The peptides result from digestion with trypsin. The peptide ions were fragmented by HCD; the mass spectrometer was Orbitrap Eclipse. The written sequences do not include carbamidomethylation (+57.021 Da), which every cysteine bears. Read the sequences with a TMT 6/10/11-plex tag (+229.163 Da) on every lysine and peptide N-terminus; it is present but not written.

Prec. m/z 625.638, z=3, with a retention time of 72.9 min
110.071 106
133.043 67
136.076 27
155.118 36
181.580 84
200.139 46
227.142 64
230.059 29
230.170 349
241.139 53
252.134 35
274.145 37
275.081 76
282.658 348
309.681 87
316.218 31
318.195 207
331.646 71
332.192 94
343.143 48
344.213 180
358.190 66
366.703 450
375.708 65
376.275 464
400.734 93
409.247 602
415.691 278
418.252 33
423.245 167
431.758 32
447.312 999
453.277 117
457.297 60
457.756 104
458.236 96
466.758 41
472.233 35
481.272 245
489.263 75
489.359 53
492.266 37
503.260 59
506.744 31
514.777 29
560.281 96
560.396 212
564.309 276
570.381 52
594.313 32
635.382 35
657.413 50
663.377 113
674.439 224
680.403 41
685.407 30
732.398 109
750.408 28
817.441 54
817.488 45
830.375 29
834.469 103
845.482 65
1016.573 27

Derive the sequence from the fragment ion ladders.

In neutral form, the 3+ precursor at m/z 625.638 has a mass of 1873.892 Da.

y fragments, read from the C-terminus, starting with one water and one proton (19.018):
y1 376.275: +357.257 = K(+229.16)
y2 447.312: +71.037 = A
y3 560.396: +113.084 = L/I
y4 674.439: +114.043 = N
y5 834.469: +160.030 = C(+57.02)
What remains between the final y ion and the whole peptide (MH+)? 1040.43 = a gap, not read here

b series | from N-terminus | start H+ (1.007):
b1 344.213: +343.206 = N with the terminal +229.16
b2 481.272: +137.059 = H

The complement of y 834.469 lies 560.17 from b 481.272: a gap, not read here

These steps get as far as NH[gap 560.17]CNLAK, leaving the gaps open. Mass does not tell L from I, so L stands for either.

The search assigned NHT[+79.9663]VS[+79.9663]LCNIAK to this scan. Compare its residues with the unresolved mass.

560.17 Da is T[+79.9663]VS[+79.9663]L, whose residues add up to 560.165.
Calculated mass 1873.893 Da; observed 1873.892 Da.

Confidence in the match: 99%
Annotation: 447.312 [y2]; 376.275 [y1]; 230.170 [tag ion]; 282.658 [b3-H3PO4++]; 415.691 [b5-H3PO4++]; 564.309 [b3-H3PO4]; 481.272 [b2]; 674.439 [y4]; 560.396 [y3]; 344.213 [b1]; 453.277 [a2]; 663.377 [b4-H3PO4]; 110.071 [Imm-H]; 834.469 [y5]; 332.192 [b4-H3PO4++]; 275.081 [int(CN)]; 331.646 [b3++]; 133.043 [Imm-C(cam)]; 817.441 [y5-NH3]; 241.139 [b2++]; 657.413 [y4-NH3]; 472.233 [b6-H3PO4++]; 316.218 [a1]; 830.375 [b5-H3PO4]; 1016.573 [y7-H3PO4]